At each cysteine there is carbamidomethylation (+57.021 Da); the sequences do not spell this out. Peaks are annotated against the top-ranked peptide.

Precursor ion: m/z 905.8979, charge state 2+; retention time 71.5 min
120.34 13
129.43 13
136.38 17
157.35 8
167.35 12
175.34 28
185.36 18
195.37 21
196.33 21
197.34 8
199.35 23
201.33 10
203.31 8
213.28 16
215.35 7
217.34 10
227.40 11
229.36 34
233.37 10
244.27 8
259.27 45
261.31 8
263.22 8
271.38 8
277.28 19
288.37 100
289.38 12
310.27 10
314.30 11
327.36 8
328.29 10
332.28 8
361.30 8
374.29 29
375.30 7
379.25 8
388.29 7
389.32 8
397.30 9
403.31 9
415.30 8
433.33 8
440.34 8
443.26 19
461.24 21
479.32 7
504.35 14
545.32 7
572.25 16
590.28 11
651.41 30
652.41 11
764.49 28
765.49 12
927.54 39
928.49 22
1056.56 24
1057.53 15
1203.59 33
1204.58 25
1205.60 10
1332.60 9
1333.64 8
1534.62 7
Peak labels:
175.34: y1
288.37: y2
403.31: y3
504.35: y4
651.41: y5
764.49: y6
927.54: y7
1056.56: y8
1203.59: y9
1332.60: y10
1534.62: y12
277.28: b2
479.32: b4
157.35: y1-H2O
271.38: y2-NH3
259.27: b2-H2O
461.24: b4-H2O
590.28: b5-H2O
652.41: y5 iso1
765.49: y6 iso1
928.49: y7 iso1
1057.53: y8 iso1
1204.58: y9 iso1
1333.64: y10 iso1
Call: EM[Oxidation]DSEFEYLFTDLR (confidence 0.99)
Chemical formula: C80H115N17O29S; Theoretical neutral mass: 1809.7767 Da; Precursor mass error: +2.5 ppm; Share of listed intensity explained: 52%; Bond coverage: 11 of 13; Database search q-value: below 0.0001; Protein's organism: Escherichia coli; Neutral mass: 1809.781 Da

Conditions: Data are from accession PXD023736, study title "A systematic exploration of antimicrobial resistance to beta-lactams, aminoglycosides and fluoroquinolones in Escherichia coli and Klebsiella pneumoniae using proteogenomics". Derived from Escherichia coli. Clinical Escherichia coli and Klebsiella pneumoniae isolates were profiled by whole genome sequencing, broth microdilution susceptibility testing and shotgun proteomics to see which antimicrobial resistance proteins can be detected by LC-MS/MS and explain resistance to beta-lactams, aminoglycosides and fluoroquinolones. Protein abundances, including porins, were compared between resistant and susceptible isolates. Sample details: material: cell pellet; medium: Mueller-Hinton II broth; time: overnight culture. The proteins were cleaved with trypsin. Instrument used: Orbitrap Fusion Lumos. Fragmentation used: HCD. Fragment tolerance: 0.5 m/z.